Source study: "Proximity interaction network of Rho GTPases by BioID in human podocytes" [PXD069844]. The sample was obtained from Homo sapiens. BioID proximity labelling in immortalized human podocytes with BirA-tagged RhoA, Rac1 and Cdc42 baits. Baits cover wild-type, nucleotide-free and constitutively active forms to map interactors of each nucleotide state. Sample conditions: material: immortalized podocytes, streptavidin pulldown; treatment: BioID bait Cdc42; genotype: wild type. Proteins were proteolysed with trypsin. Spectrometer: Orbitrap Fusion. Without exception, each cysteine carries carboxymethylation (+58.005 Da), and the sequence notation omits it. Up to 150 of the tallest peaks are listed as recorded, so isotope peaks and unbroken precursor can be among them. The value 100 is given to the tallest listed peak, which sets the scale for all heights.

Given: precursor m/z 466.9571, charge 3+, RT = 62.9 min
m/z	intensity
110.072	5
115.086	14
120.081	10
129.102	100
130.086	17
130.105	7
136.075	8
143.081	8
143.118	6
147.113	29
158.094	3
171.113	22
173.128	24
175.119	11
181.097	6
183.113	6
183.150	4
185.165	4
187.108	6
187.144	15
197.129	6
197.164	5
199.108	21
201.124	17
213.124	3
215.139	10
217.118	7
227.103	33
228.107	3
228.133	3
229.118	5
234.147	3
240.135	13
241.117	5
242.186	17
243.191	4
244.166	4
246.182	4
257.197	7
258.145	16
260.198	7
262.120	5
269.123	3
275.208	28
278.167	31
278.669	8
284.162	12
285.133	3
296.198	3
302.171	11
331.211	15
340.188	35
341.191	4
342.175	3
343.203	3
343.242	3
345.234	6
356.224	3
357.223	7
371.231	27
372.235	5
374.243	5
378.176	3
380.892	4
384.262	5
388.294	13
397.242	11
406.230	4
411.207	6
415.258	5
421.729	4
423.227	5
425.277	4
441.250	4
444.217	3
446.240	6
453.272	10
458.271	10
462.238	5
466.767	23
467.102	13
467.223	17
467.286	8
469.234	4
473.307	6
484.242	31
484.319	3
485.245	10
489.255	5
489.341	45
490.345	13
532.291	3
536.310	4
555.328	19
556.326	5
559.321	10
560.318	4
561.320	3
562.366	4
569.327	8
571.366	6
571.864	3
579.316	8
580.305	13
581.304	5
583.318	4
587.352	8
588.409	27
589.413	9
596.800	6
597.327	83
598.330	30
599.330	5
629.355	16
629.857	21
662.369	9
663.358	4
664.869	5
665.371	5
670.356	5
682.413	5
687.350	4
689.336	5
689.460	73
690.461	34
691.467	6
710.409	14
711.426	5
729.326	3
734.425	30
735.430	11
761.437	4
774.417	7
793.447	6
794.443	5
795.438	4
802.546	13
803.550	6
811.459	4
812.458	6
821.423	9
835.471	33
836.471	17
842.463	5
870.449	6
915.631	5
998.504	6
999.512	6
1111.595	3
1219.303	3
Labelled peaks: 129.102 = y(1)-H2O, 597.327 = b(5), 689.460 = y(6), 489.341 = y(4), 340.188 = PEI internal, 690.461 = y(6) iso1, 484.242 = b(4), 598.330 = b(5) iso1, 147.113 = y(1), 275.208 = y(2), 588.409 = y(5), 130.086 = y(1)-NH3, 258.145 = b(2), 710.409 = b(6), 490.345 = y(4) iso1, 240.135 = b(2)-H2O, 580.305 = b(5)-NH3, 802.546 = y(7), 388.294 = y(3), 284.162 = TVT-H2O internal, 302.171 = TVT internal, 453.272 = PEII internal, 485.245 = b(4) iso1, 589.413 = y(5) iso1, 579.316 = b(5)-H2O, 569.327 = a(5), 257.197 = y(2)-H2O, 130.105 = y(1)-H2O iso1, 793.447 = b(7)-H2O, 803.550 = y(7) iso1, 345.234 = y(6)²⁺, 571.366 = y(10)²⁺, 691.467 = y(6) iso2, 599.330 = b(5) iso2, 915.631 = y(8), 415.258 = ITVT internal, 581.304 = b(5)-NH3 iso1, 241.117 = b(2)-NH3, 682.413 = a(6), 562.366 = y(10)-H2O²⁺, 811.459 = b(7), 341.191 = PEI internal iso1, 406.230 = b(7)²⁺, 469.234 = EPEI internal, 571.864 = y(10)²⁺ iso1
First choice: KEPEIITVTLKK
Certainty: 99%
Could also be: nothing close
Mods: none | Formula: C64H115N15O19 | Monoisotopic mass: 1397.8494 Da | Precursor error: +0.1 ppm | Matched intensity: 47% | Bonds covered: 9 of 11 | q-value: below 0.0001 | Species: Homo sapiens | Neutral mass: 1397.849 Da | Stretches of unproven order: K1-E2, P3-E4